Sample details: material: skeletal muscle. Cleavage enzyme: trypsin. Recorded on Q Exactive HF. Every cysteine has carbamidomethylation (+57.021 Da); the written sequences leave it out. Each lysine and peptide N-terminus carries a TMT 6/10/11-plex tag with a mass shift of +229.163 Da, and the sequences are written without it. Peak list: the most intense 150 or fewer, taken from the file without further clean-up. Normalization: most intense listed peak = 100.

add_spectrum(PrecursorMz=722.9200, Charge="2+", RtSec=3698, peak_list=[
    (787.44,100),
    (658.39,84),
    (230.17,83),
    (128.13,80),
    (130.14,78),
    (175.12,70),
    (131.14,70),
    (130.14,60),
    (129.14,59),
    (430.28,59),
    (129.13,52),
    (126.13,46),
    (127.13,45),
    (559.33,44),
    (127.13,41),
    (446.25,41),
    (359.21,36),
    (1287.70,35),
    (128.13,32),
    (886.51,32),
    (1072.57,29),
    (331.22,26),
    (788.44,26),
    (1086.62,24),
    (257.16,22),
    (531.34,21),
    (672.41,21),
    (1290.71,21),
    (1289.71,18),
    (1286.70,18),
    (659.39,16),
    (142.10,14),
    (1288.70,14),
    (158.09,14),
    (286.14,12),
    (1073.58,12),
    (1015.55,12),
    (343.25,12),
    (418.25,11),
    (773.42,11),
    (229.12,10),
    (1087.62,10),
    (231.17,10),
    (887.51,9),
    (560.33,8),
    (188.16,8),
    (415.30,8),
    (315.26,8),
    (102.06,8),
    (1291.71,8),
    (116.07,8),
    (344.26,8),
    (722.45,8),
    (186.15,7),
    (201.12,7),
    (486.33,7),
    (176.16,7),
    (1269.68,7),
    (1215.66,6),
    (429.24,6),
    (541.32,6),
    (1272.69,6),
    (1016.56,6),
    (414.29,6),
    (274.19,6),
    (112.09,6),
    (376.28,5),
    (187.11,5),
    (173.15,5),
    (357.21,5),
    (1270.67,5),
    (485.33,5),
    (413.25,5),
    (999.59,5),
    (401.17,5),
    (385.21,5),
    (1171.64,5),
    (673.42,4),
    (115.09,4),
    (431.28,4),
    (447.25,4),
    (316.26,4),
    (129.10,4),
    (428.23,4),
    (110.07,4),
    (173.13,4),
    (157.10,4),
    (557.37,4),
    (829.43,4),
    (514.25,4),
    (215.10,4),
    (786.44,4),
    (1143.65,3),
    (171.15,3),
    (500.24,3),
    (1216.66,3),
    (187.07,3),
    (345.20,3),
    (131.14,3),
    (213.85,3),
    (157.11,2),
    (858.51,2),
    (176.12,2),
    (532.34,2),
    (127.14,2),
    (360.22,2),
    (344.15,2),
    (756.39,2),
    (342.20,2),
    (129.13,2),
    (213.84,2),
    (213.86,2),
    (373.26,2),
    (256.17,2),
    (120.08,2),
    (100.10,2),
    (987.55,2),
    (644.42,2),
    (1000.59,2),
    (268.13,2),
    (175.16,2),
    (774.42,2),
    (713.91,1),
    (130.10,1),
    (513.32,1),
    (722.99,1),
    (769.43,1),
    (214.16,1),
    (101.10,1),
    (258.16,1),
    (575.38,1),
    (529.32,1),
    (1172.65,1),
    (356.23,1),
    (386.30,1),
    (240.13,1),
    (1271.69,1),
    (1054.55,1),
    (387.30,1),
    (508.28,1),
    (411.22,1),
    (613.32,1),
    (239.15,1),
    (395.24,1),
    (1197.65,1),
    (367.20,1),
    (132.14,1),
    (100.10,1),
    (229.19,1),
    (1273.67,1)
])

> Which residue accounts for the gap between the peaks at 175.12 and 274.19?
The gap equals 99.07 and corresponds to valine (V), which has a residue mass of 99.07.

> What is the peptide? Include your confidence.
ESIIDVEGVVR (almost certain, 99%)

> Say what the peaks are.
immonium E = 102.06, immonium R-NH3 = 112.09, reporter ion = 126.13, reporter ion = 127.13, reporter ion = 127.13, reporter ion = 127.14, reporter ion = 128.13, reporter ion = 128.13, internal GV-CO = 129.10, reporter ion = 129.13, reporter ion = 129.13, reporter ion = 129.14, reporter ion = 130.14, reporter ion = 130.14, reporter ion = 131.14, reporter ion = 131.14, reporter ion+i = 132.14, internal GV = 157.10, y1-H2O = 157.11, y1-NH3 = 158.09, internal SI-CO = 173.13, y1 = 175.12, y1+i = 176.12, internal EG = 187.07, internal DV-CO = 187.11, internal SI = 201.12, internal DV = 215.10, internal ID = 229.12, cleaved tag = 230.17, cleaved tag+i = 231.17, internal GVV = 256.17, y2-NH3 = 257.16, y2-NH3+i = 258.16, internal VEG-H2O = 268.13, y2 = 274.19, internal VEG = 286.14, a1 = 331.22, internal IID = 342.20, internal DVE = 344.15, y3-NH3 = 356.23, b1 = 359.21, b1+i = 360.22, y3 = 373.26, internal VEGV = 385.21, internal DVEG = 401.17, y4-NH3 = 413.25, a2 = 418.25, b2-H2O = 428.23, internal SIID = 429.24, y4 = 430.28, y4+i = 431.28, b2 = 446.25, b2+i = 447.25, a3 = 531.34, a3+i = 532.34, b3-H2O = 541.32, b3 = 559.33, b3+i = 560.33, a4 = 644.42, y6 = 658.39, y6+i = 659.39, b4 = 672.41, b4+i = 673.42, precursor-H2O^2 = 713.91, y7-NH3 = 756.39, b5-H2O = 769.43, y7 = 773.42, y7+i = 774.42, b5 = 787.44, b5+i = 788.44, a6 = 858.51, b6 = 886.51, b6+i = 887.51, a7 = 987.55, y9 = 999.59, y9+i = 1000.59, b7 = 1015.55, b7+i = 1016.56, b8 = 1072.57, b8+i = 1073.58, y10 = 1086.62, y10+i = 1087.62, a9 = 1143.65, b9 = 1171.64, b9+i = 1172.65